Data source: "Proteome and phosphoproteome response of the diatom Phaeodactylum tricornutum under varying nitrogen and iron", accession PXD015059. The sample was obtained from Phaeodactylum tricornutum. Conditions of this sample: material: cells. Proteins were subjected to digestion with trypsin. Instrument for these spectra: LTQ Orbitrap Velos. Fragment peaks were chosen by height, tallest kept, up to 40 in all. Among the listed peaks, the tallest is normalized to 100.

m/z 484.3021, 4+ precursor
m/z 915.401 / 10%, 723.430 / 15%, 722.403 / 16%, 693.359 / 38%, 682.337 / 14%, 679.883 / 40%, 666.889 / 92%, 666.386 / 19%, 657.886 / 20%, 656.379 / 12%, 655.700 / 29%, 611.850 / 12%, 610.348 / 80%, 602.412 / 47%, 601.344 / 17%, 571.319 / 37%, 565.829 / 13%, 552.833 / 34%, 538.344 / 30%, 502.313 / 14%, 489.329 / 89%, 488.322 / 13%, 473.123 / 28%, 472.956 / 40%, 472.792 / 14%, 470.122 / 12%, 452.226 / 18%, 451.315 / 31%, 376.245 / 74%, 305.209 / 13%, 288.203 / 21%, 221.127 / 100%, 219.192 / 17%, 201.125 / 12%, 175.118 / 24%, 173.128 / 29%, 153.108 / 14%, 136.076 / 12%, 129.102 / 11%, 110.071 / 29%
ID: (+304.21)-ALLLDTK(+304.21)GPEIR
Est. probability: 50%
Close rivals: (+304.21)-AILLDTK(+304.21)GPEIR, probability 50%
Observed mass: 1933.179 Da
What each peak is under the best match:
666.89	y9 2+
489.33	b2
610.35	y8 2+
376.25	b1
602.41	b3
571.32	y5
552.83	y7 2+
175.12	y1
288.20	y2
657.89	y9-H2O 2+
601.34	y8-H2O 2+
723.43	y10 2+
502.31	y6 2+
305.21	whole tag